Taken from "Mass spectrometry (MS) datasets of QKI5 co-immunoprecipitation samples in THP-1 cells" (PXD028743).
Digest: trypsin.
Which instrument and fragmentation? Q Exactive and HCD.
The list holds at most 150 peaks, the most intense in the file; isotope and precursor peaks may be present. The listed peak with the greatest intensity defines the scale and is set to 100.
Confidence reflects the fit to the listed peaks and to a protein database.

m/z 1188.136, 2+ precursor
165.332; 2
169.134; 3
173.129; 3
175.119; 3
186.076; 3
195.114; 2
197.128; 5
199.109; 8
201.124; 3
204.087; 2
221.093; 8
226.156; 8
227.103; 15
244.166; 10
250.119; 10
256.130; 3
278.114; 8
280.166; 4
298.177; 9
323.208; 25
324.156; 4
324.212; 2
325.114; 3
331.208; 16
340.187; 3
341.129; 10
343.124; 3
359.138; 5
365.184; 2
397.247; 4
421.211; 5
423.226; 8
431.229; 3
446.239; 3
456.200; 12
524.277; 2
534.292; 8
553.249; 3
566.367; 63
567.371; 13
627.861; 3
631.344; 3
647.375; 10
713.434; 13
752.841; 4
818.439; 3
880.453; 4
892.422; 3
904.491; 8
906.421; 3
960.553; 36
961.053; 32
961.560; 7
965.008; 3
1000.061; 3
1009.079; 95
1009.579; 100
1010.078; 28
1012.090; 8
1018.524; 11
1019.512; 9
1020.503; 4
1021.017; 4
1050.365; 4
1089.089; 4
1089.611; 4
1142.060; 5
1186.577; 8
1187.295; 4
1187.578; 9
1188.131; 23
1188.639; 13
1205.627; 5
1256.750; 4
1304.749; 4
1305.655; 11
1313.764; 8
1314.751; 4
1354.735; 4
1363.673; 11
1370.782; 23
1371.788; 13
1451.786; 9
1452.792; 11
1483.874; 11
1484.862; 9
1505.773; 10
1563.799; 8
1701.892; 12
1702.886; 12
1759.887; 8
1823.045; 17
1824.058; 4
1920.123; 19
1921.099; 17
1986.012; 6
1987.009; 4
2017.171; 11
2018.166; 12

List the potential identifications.
PTC(cam)PPPELLGGPSVFIFPPKPK 99%

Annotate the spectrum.
int. PP at 195.114, b2 at 199.109, y2-H2O at 226.156, int. PE at 227.103, y2 at 244.166, int. PPK at 323.208, int. PPE at 324.156, int. PPK 13C at 324.212, int. PEL at 340.187, b3-H2O at 341.129, b3 at 359.138, int. PPPE at 421.211, int. PSVF at 431.229, b4 at 456.200, int. PPPEL at 534.292, b5 at 553.249, y5 at 566.367, y5 13C at 567.371, int. PPPELL at 647.375, y6 at 713.434, b8 at 892.422, y18 2+ at 960.553, y18 2+ 13C at 961.053, y18 2+ 13C2 at 961.560, y19-H2O 2+ at 1000.061, y19 2+ at 1009.079, y19 2+ 13C at 1009.579, y19 2+ 13C2 at 1010.078, y20 2+ at 1089.089, y11 at 1256.750, y12 at 1313.764, y13 at 1370.782, y13 13C at 1371.788, y14 at 1483.874, y17 at 1823.045, y17 13C at 1824.058, y18 at 1920.123, b19-H2O at 1986.012, b19-H2O 13C at 1987.009, y19 at 2017.171, y19 13C at 2018.166

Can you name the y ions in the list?
y2, y5, y6, y11, y12, y13, y14, y17, y18, y19 and y20.

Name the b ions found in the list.
b2, b3, b4, b5 and b8.

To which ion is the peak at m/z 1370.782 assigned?
The annotation at m/z 1370.782 is y13, which stands for the last 13 residues (GGPSVFIFPPKPK), charge 1+.

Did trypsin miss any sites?
No missed sites.